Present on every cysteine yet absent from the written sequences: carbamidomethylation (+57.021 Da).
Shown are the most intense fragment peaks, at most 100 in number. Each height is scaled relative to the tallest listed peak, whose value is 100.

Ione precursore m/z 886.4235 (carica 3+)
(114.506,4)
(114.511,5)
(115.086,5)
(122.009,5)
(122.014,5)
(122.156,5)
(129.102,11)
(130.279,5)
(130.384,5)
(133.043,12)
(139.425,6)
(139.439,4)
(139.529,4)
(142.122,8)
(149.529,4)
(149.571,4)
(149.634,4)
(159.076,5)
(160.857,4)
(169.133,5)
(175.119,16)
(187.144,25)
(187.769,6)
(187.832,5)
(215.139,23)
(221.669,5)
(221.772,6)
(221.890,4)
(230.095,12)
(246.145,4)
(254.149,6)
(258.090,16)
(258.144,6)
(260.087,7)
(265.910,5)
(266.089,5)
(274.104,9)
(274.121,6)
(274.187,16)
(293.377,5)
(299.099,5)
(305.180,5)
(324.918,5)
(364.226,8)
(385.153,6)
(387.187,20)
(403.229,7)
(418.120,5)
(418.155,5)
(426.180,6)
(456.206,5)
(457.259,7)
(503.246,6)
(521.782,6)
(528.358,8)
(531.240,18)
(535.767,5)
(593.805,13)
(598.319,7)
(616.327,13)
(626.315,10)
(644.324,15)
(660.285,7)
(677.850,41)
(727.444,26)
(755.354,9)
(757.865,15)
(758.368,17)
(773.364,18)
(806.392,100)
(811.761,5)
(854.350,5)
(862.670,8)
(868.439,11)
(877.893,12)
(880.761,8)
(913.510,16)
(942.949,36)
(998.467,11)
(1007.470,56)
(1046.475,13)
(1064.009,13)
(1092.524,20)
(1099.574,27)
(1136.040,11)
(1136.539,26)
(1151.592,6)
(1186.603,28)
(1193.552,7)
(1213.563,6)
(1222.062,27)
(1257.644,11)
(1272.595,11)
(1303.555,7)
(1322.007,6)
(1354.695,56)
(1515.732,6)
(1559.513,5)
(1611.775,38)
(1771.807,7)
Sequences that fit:
1. LTGDSGIELCPCPASGEGEPVKEVR | 0.99
PTMs: only the fixed ones
Formula: C110H181N31O41S2
Monoisotopic mass: 2656.2473 Da
Share of listed intensity explained: 80%
Protein: WW domain-binding protein 1 (WBP1, Q96G27)
Position in protein: 208-232
Protein's organism: Homo sapiens
Observed mass: 2656.249 Da
Order taken from the database: G18-E19, P20-K22
Peak assignments: 175.119 -> y_1, 274.187 -> y_2, 403.229 -> y_3, 727.444 -> y_6, 364.226 -> y_6²⁺, 913.510 -> y_8, 457.259 -> y_8²⁺, 521.782 -> y_9²⁺, 1099.574 -> y_10, 1186.603 -> y_11, 593.805 -> y_11²⁺, 1257.644 -> y_12, 1354.695 -> y_13, 677.850 -> y_13²⁺, 757.865 -> y_14²⁺, 1611.775 -> y_15, 806.392 -> y_15²⁺, 1771.807 -> y_16, 942.949 -> y_17²⁺, 1007.470 -> y_18²⁺, 1064.009 -> y_19²⁺, 1092.524 -> y_20²⁺, 1136.040 -> y_21²⁺, 1193.552 -> y_22²⁺, 1222.062 -> y_23²⁺, 1272.595 -> y_24²⁺, 215.139 -> b_2, 387.187 -> b_4, 531.240 -> b_6, 644.324 -> b_7, 773.364 -> b_8, 1046.475 -> b_10, 1303.555 -> b_12, 877.893 -> y_16-NH3²⁺, 998.467 -> y_18-H2O²⁺, 254.149 -> b_3-H2O, 456.206 -> b_5-H2O, 626.315 -> b_7-H2O, 755.354 -> b_8-H2O, 868.439 -> b_9-H2O, 187.144 -> a_2, 503.246 -> a_6, 616.327 -> a_7, 159.076 -> TG internal, 230.095 -> CP-CO internal, 258.090 -> CP internal, 258.144 -> KE internal, 260.087 -> GDS internal, 274.104 -> TGD internal, 274.121 -> LC internal, 418.120 -> CPC internal, 426.180 -> PCPA internal, 133.043 -> imm C(cam), 758.368 -> y_14²⁺+i, 1136.539 -> y_21²⁺+i

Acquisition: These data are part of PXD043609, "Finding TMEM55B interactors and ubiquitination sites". organism=Homo sapiens. Sample details: strain: U2OS; material: cells; genotype: overexpression of TMEM55B-GFP; extract: GFP immunoprecipitation, gel bands. Cleavage enzyme: trypsin. Run on Orbitrap Fusion Lumos, fragmented with HCD.